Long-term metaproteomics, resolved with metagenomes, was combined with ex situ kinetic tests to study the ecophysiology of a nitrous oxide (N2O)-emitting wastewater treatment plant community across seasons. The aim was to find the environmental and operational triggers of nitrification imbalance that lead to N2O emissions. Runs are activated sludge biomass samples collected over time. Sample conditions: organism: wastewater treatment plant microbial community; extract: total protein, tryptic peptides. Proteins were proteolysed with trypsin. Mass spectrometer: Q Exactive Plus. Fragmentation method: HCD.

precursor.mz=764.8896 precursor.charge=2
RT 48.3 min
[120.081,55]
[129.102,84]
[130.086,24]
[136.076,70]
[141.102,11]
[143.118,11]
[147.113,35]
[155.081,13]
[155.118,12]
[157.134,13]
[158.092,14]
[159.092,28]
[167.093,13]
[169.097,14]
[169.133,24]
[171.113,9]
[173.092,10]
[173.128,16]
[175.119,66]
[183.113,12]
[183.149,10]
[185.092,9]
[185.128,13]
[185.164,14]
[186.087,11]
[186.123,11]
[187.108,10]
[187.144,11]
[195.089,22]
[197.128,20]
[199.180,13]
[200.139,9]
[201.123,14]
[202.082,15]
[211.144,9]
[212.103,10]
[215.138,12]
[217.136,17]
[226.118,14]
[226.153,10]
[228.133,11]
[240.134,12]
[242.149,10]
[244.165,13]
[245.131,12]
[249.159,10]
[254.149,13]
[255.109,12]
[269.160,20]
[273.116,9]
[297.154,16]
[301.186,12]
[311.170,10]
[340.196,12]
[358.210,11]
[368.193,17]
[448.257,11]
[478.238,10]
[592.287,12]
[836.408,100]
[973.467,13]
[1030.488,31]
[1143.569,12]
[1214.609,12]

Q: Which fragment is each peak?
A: Imm-F (120.081), y1-NH3+ (158.092), y1+ (175.119), b3+ (202.082), int ALG (242.149), b4-H2O+ (297.154), b5-H2O+ (368.193), y6+ (592.287), y8+ (836.408), y9+ (973.467), y10+ (1030.488), y11+ (1143.569), y12+ (1214.609)

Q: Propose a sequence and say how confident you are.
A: GGSIALGHPFGMTGAR [firm]

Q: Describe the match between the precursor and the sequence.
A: The expected m/z is 764.8881, making the error +2.0 ppm.

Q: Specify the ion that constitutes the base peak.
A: m/z 836.408 corresponds to y8+, i.e. the last 8 residues (PFGMTGAR), charge 1+.

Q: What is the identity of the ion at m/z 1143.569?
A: The peak at m/z 1143.569 is the ion y11+, which here means the last 11 residues (LGHPFGMTGAR), charge 1+.

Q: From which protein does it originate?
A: Thiolase (BN381_90096, R4Z5M9, Candidatus Neomicrothrix), residues 348 to 363.